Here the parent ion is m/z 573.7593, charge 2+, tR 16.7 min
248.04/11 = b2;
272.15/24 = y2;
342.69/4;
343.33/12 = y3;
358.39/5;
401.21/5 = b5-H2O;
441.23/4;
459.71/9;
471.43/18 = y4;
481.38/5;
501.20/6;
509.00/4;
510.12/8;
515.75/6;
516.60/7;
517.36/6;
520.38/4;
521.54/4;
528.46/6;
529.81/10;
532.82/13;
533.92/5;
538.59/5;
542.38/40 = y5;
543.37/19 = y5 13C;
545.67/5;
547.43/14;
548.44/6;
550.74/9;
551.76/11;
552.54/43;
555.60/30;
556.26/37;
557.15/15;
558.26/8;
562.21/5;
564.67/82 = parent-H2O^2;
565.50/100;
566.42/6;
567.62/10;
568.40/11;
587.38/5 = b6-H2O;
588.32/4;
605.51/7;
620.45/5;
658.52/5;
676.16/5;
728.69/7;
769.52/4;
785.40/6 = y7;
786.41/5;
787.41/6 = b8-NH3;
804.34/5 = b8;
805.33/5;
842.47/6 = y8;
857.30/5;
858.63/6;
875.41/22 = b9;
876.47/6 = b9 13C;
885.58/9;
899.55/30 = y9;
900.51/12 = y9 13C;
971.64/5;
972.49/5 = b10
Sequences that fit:
- SC[Carbamidomethyl]GGGWAQAPR 0.99
PTMs: carbamidomethylation on C2 | Calculated mass: 1145.5036 Da | Explained intensity: 39% | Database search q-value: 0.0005 | Precursor neutral mass: 1145.504 Da

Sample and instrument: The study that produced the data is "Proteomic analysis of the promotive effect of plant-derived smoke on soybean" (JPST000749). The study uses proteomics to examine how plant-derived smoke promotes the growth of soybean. Experimental condition: organism: Glycine max (soybean). The digesting enzyme was trypsin. The mass spectrometer was LTQ Orbitrap. Expect fragment mass errors of up to 0.5 m/z.